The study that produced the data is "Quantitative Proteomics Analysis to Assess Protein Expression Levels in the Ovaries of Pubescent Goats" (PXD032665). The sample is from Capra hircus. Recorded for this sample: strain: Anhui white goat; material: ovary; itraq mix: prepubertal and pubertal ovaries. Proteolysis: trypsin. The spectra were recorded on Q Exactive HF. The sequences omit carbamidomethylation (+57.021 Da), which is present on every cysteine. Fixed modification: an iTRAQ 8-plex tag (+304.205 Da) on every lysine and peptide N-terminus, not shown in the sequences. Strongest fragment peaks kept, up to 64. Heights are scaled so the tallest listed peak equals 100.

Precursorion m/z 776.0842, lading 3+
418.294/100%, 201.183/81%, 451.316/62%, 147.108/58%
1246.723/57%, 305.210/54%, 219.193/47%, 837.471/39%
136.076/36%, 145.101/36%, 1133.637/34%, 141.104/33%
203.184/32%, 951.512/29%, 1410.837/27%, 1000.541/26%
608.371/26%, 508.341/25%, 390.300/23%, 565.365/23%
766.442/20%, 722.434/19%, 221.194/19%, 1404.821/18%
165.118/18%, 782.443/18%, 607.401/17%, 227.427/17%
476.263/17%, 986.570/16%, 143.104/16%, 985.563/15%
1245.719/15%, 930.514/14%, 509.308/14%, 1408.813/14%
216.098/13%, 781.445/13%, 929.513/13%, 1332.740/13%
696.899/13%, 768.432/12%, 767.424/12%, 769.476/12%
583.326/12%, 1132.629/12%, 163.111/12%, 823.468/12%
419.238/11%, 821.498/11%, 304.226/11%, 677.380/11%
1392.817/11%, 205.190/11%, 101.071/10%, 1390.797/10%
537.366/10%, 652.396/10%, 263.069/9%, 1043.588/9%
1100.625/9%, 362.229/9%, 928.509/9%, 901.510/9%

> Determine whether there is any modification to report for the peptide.
Yes (oxidation on M8).

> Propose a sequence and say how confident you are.
- LFSNAYLM[+15.9949]DLGGCIK (99%)

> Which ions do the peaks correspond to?
| m/z | ion |
|---|---|
| 451.32 | y1 |
| 781.45 | y4 |
| 418.29 | b1 |
| 565.37 | b2 |
| 652.40 | b3 |
| 766.44 | b4 |
| 837.47 | b5 |
| 1000.54 | b6 |
| 390.30 | a1 |
| 537.37 | a2 |
| 136.08 | Imm-Y |
| 305.21 | tag ion |